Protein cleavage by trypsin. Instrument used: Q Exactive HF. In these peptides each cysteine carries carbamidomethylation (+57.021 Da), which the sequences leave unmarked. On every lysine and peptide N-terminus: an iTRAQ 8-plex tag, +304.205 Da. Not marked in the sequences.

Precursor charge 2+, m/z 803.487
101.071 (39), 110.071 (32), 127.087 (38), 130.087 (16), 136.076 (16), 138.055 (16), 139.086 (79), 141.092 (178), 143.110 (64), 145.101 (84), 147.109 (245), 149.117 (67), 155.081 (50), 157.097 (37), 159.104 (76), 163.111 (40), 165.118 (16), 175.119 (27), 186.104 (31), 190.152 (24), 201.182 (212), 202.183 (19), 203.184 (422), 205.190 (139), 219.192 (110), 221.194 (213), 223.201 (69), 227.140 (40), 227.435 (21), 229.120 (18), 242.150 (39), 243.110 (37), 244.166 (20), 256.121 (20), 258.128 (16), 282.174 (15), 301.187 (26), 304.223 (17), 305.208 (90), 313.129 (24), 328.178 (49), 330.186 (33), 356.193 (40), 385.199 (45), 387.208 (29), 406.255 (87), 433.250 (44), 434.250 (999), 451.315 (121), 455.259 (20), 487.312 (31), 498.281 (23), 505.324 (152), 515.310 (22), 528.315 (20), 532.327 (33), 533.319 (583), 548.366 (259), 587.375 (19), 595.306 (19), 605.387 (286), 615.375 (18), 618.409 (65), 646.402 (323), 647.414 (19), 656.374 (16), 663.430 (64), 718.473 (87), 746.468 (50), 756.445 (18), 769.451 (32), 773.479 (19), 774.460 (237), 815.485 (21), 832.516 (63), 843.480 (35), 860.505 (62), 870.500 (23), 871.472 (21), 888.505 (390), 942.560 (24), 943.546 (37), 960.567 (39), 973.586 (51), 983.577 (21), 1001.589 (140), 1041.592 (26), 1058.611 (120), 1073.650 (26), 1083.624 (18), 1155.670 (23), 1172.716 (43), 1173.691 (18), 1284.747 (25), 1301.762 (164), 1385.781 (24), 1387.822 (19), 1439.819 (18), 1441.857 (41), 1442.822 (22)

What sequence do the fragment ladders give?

In neutral form, the 2+ precursor at m/z 803.487 has a mass of 1604.959 Da.

The y series goes from the C-terminus, and its starting value is water plus a proton (19.018):
y1 451.315: +432.297 = K(+304.21)
y2 548.366: +97.051 = P
y3 605.387: +57.021 = G
y4 718.473: +113.086 = L/I
y5 832.516: +114.043 = N
y6 960.567: +128.051 = Q
y7 1073.650: +113.083 = L/I
y8 1172.716: +99.066 = V
From: last y ion; to: whole peptide (MH+); difference: 433.25 = E with the terminal +304.21

Reading from the N-terminal end, the b series starts at a proton (1.007):
b1 434.250: +433.243 = E with the terminal +304.21
b2 533.319: +99.069 = V
b3 646.402: +113.083 = L/I
b4 774.460: +128.058 = Q
b5 888.505: +114.045 = N
b6 1001.589: +113.084 = L/I
b7 1058.611: +57.022 = G
b8 1155.670: +97.059 = P
The gap from the last b ion to the whole peptide (MH+, less water) is 432.29, which corresponds to K(+304.21)

With a calculated mass of 1604.971 Da, EVLQNLGPK is the matched peptide. Note that the steps do not separate L from I.

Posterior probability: 99%
Matched peaks: [(101.071, "immonium Q"), (127.087, "int(GP-CO)"), (155.081, "int(GP)"), (242.150, "int(LQ)"), (305.208, "intact tag"), (406.255, "a1"), (434.250, "b1"), (451.315, "y1"), (455.259, "int(VLQN)"), (505.324, "a2"), (515.310, "b2-H2O"), (533.319, "b2"), (548.366, "y2"), (587.375, "y3-H2O"), (605.387, "y3"), (618.409, "a3"), (646.402, "b3"), (718.473, "y4"), (746.468, "a4"), (756.445, "b4-H2O"), (774.460, "b4"), (815.485, "y5-NH3"), (832.516, "y5"), (860.505, "a5"), (870.500, "b5-H2O"), (871.472, "b5-NH3"), (888.505, "b5"), (943.546, "y6-NH3"), (960.567, "y6"), (973.586, "a6"), (983.577, "b6-H2O"), (1001.589, "b6"), (1041.592, "b7-NH3"), (1058.611, "b7"), (1073.650, "y7"), (1155.670, "b8"), (1172.716, "y8")]